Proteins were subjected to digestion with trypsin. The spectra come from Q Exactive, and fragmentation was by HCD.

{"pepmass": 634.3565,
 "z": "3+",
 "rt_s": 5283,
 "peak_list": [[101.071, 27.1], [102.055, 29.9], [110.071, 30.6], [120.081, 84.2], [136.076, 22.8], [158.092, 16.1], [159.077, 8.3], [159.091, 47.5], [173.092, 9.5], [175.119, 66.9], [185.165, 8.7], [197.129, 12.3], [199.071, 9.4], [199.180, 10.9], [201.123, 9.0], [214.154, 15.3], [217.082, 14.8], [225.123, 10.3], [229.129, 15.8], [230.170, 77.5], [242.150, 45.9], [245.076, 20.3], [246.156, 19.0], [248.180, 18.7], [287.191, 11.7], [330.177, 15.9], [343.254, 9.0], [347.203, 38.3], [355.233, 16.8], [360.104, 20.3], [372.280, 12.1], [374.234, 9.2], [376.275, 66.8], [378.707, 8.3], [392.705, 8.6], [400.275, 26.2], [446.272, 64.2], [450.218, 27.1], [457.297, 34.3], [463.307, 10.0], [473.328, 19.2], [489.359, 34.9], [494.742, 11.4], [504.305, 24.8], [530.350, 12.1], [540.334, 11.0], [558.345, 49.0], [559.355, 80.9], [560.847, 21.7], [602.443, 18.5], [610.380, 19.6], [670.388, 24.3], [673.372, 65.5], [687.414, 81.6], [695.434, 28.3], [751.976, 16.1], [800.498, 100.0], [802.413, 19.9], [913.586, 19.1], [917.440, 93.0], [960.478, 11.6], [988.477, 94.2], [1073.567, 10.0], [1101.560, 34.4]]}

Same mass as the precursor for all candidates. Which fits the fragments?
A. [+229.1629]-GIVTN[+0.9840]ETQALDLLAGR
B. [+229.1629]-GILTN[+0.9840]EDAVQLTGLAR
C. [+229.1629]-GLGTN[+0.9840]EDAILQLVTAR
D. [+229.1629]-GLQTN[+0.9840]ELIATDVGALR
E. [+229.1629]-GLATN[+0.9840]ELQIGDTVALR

C, namely [+229.1629]-GLGTN[+0.9840]EDAILQLVTAR.

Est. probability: 99%
Peak labels:
| m/z | ion |
|---|---|
| 175.119 | y1 |
| 246.156 | y2 |
| 347.203 | y3 |
| 446.272 | y4 |
| 559.355 | y5 |
| 687.414 | y6 |
| 800.498 | y7 |
| 913.586 | y8 |
| 287.191 | b1 |
| 400.275 | b2 |
| 457.297 | b3 |
| 558.345 | b4 |
| 673.372 | b5 |
| 802.413 | b6 |
| 917.440 | b7 |
| 988.477 | b8 |
| 1101.560 | b9 |
| 158.092 | y1-NH3 |
| 229.129 | y2-NH3 |
| 330.177 | y3-NH3 |
| 670.388 | y6-NH3 |
| 540.334 | b4-H2O |
| 372.280 | a2 |
| 530.350 | a4 |
| 960.478 | a8 |
| 1073.567 | a9 |
| 159.077 | internal GT |
| 173.092 | internal TA |
| 199.071 | internal TN[+0.9840]-H2O |
| 201.123 | internal VT |
| 214.154 | internal LQ-CO |
| 217.082 | internal TN[+0.9840] |
| 242.150 | internal LQ |
| 245.076 | internal N[+0.9840]E |
| 355.233 | internal ILQ |
| 360.104 | internal N[+0.9840]ED |
| 101.071 | Imm-Q |
| 102.055 | Imm-E |
| 230.170 | whole tag |